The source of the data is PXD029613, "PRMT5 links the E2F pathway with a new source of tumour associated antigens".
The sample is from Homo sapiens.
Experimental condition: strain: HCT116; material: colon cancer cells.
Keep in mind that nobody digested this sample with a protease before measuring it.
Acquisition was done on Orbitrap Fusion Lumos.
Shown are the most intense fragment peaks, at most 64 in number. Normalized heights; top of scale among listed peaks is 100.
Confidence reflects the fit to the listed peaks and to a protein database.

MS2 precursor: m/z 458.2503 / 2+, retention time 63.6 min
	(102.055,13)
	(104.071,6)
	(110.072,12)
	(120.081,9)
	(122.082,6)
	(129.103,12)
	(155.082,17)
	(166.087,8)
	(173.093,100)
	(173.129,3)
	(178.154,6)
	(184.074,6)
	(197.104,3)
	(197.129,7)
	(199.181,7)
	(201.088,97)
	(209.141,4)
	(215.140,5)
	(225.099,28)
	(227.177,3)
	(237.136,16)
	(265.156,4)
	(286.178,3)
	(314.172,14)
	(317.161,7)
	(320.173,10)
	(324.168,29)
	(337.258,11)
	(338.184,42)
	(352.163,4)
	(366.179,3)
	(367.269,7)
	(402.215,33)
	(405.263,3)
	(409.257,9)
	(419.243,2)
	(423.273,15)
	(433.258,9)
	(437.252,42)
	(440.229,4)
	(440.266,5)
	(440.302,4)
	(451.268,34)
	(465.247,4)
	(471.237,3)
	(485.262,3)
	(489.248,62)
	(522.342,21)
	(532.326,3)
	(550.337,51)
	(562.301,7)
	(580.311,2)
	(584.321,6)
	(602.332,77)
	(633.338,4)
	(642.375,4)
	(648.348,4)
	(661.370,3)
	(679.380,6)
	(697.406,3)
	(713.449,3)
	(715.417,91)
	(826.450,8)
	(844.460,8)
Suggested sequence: AEILSHVF - 0.65; AEILSHFV - 0.30
Neutral mass: 914.486 Da
Fragment assignments for the leading candidate: 173.093 [a(2)], 201.088 [b(2)], 715.417 [y(6)], 602.332 [y(5)], 489.248 [y(4)], 338.184 [internal LSH], 437.252 [internal LSHV], 451.268 [internal ILSH], 402.215 [y(3)], 324.168 [internal SHV], 225.099 [internal SH], 237.136 [internal HV], 314.172 [b(3)], 102.055 [imm E], 110.072 [imm H], 320.173 [internal LSH-H2O], 120.081 [imm F], 826.450 [y(7)-H2O], 844.460 [y(7)], 166.087 [y(1)], 199.181 [internal IL-CO], 584.321 [y(5)-H2O], 209.141 [internal HV-CO], 265.156 [y(2)], 633.338 [b(6)-H2O], 697.406 [y(6)-H2O], 227.177 [internal IL], 197.104 [internal SH-CO], 471.237 [y(4)-H2O], 286.178 [a(3)]